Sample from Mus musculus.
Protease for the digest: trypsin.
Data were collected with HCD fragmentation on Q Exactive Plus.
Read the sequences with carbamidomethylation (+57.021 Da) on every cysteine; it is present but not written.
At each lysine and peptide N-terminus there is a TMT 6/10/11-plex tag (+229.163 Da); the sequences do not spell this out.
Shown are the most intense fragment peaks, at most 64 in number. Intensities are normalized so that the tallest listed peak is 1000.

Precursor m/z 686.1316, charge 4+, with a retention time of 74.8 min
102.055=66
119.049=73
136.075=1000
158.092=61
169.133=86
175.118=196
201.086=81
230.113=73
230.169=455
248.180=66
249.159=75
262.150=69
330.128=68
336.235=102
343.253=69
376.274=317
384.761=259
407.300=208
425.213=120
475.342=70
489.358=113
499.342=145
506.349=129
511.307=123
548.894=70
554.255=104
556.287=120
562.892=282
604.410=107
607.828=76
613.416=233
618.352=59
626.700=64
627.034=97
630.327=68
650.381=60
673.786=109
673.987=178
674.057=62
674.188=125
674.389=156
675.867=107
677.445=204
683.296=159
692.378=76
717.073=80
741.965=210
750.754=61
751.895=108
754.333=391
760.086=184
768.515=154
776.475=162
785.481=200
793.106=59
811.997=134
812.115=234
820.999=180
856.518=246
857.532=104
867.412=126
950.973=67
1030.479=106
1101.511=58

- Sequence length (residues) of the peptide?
  20 residues in total.

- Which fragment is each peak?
  175.118 [y1 +R]; 262.150 [y2 +S]; 425.213 [y3 +Y]; 554.255 [y4 +E]; 683.296 [y5 +E]; 754.333 [y6 +A]; 867.412 [y7 +I]; 1030.479 [y8 +Y]; 1101.511 [y9 +A]; 343.253 [b1 +I]; 407.300 [b3^2+ +IK]; 506.349 [b5^2+ +PT]; 562.892 [b6^2+ +L]; 613.416 [b7^2+ +T]; 677.445 [b8^2+ +Q]; 741.965 [b9^2+ +E]; 785.481 [b10^2+ +S]; 820.999 [b11^2+ +A]; 856.518 [b12^2+ +A]; 158.092 [y1-NH3]; 604.410 [b7-H2O^2+]; 776.475 [b10-H2O^2+]; 811.997 [b11-H2O^2+]; 201.086 [internal AE]; 230.113 [internal TQ]; 330.128 [internal AEE]; 102.055 [imm. E]; 136.075 [imm. Y]; 230.169 [cleaved tag]

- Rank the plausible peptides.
  IIKPTLTQESAAYIAEEYSR [very high]

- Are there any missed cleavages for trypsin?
  Missed cleavages: none.